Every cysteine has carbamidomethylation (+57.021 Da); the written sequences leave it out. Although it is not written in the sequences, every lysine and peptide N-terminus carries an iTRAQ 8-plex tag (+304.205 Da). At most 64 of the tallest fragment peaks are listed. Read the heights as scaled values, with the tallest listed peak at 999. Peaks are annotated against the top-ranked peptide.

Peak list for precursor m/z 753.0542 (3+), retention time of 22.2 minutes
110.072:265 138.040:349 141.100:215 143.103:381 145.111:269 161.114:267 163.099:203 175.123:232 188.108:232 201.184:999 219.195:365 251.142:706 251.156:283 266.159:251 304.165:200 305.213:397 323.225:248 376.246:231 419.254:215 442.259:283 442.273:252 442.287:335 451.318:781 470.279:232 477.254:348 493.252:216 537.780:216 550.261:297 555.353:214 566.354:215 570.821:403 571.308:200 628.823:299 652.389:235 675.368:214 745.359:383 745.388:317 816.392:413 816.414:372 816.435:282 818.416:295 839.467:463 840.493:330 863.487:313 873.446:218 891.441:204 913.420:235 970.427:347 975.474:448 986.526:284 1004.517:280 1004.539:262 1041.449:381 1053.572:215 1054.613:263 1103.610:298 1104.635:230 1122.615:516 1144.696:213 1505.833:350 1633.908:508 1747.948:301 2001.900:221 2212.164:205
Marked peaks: 550.261 y6+ | 970.427 y10+ | 1041.449 y11+ | 419.254 b1+ | 675.368 b4+ | 891.441 b6+ | 1004.539 b7+ | 1103.610 b8+ | 873.446 b6-H2O+ | 986.526 b7-H2O+ | 305.213 tag ion
Call: NAGQDTIVLAGAEYGSGSSR, strong
Mods: only the fixed ones
Elemental formula: C87[13C]7H153N28[15N]O35
Calculated monoisotopic mass: 2256.1289 Da
Intensity explained: 15%
Measured neutral mass: 2256.141 Da
Residues whose order the peaks leave open: A2-Q4, D5-T6, G11-Y14, G15-R20

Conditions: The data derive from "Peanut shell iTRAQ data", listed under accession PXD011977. Material from Arachis hypogaea was analysed. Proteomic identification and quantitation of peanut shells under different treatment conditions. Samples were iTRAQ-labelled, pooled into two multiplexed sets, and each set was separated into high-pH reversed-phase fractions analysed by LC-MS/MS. Sample conditions: run type: fraction series; material: shell; extract: high-pH reversed-phase peptide fraction; itraq channels: mixed treatment conditions. The proteins had been digested by trypsin. Acquisition was done on TripleTOF 5600.